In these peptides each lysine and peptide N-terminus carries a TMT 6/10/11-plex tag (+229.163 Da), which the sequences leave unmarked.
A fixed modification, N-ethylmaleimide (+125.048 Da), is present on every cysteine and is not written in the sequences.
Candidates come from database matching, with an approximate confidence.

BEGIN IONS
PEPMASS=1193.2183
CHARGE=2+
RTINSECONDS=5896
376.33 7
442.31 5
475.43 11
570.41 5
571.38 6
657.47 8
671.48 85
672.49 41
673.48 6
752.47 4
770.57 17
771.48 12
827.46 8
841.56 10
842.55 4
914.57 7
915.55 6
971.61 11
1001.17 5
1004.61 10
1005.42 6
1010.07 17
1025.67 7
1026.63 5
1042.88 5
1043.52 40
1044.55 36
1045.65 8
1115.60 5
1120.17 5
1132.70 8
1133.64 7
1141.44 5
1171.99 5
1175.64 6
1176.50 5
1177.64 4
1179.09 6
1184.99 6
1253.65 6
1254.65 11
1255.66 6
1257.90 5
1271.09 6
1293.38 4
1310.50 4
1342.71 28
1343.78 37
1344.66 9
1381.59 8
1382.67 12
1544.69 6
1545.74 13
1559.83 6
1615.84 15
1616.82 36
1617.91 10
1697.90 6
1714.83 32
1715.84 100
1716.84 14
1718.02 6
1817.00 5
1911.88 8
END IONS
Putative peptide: VLQSLGSEPIQYAVPVVK [0.99]
Monoisotopic mass: 2384.4085 Da | Precursor error: +5.7 ppm | Share of listed intensity explained: 46% | Bonds covered: 12 of 17 | Measured neutral mass: 2384.422 Da
Labelled peaks:
376.33 → y1
475.43 → y2
671.48 → y4
841.56 → y6
1004.61 → y7
1132.70 → y8
1342.71 → y10
442.31 → b2
570.41 → b3
657.47 → b4
827.46 → b6
914.57 → b7
1043.52 → b8
1253.65 → b10
1381.59 → b11
1544.69 → b12
1714.83 → b14
1115.60 → y8-NH3
1025.67 → b8-H2O
1697.90 → b14-NH3
770.57 → y5 or b5
1615.84 → y13 or b13
672.49 → y4 13C
842.55 → y6 13C
1005.42 → y7 13C
1133.64 → y8 13C

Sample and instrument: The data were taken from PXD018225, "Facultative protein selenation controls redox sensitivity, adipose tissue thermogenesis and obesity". The specimen is from Mus musculus. Protease used: trypsin. Instrument used: LTQ Orbitrap Velos. Fragmentation used: CID. Expect fragment mass errors of up to 0.5 m/z.